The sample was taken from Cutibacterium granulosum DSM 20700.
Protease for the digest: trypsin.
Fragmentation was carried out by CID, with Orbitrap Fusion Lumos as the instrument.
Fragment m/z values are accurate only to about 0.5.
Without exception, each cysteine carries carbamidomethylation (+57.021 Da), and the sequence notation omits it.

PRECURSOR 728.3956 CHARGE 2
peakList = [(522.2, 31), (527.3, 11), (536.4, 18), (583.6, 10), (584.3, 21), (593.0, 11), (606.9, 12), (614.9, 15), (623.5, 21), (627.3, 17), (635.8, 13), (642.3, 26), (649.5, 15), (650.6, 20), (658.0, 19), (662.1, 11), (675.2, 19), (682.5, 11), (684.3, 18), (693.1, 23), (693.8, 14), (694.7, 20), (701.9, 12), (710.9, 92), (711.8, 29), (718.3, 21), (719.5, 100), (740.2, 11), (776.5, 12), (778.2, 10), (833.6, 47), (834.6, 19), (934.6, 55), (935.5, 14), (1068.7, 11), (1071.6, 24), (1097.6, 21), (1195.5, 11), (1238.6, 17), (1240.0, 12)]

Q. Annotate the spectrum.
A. 675.2 -> y7+ | 776.5 -> y8+ | 833.6 -> y9+ | 934.6 -> y10+ | 1071.6 -> y11+ | 536.4 -> y11++ | 593.0 -> y12++ | 650.6 -> y13++ | 522.2 -> b5+ | 623.5 -> b6+ | 1068.7 -> b11+ | 1238.6 -> b13+ | 719.5 -> parent-H2O++ | 834.6 -> y9+ iso1 | 935.5 -> y10+ iso1

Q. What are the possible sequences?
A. GVDIHTGTSVTGIAK
Confidence: firm, 99%
Close rivals: none in contention